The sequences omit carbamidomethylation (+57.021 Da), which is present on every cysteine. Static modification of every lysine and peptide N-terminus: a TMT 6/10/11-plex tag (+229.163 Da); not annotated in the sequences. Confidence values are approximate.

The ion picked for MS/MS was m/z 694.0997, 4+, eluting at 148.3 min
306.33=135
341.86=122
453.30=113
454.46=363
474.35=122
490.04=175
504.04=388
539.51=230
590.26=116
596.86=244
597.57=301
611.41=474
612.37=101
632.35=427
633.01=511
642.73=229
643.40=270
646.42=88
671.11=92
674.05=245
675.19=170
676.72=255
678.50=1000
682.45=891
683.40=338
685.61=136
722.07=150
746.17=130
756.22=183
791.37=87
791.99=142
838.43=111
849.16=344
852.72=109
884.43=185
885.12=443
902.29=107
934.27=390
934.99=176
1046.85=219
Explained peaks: 453.30 y3; 590.26 y4; 838.43 y6; 642.73 y10^2+; 756.22 y12^2+; 791.37 y13^2+; 849.16 y14^2+; 884.43 y15^2+; 934.27 y16^2+; 1046.85 y18^2+; 722.07 y19^3+; 474.35 b2; 611.41 b3; 306.33 b3^2+; 682.45 b4; 341.86 b4^2+; 454.46 b6^2+; 504.04 b7^2+; 539.51 b8^2+; 596.86 b9^2+; 632.35 b10^2+; 612.37 b3 M+1; 683.40 b4 M+1
Putative IDs:
* LMHAPQVADAILGNQM(ox)FTHYDR | confident, 99%
Modified residues: oxidation on M16
Chemical formula: C119[13C]4H190N33[15N]O35S2
Precursor error: +0.7 ppm
Intensity explained: 58%
Bond coverage: 12 of 21
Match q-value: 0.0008
Species: Homo sapiens
Neutral mass: 2772.370 Da
Stretches of unproven order: L1-M2, P5-Q6, G13-M16, F17-T18, Y20-R22

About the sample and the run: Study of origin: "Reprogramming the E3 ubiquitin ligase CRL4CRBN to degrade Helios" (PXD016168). The analysed material came from Homo sapiens. Conditions of this sample: run type: fraction series; strain: Jurkat; material: cells; health: T-cell acute lymphoblastic leukemia cell line; time: 4 hours; tmt channels: vehicle (DMSO) x3, ALV1 1 µM, ALV2 1 µM; fraction: 24. Enzyme: trypsin. For these measurements the instrument was Orbitrap Fusion Lumos and fragmentation was done by CID. Fragments were measured at unit resolution, so match them within 0.5 m/z.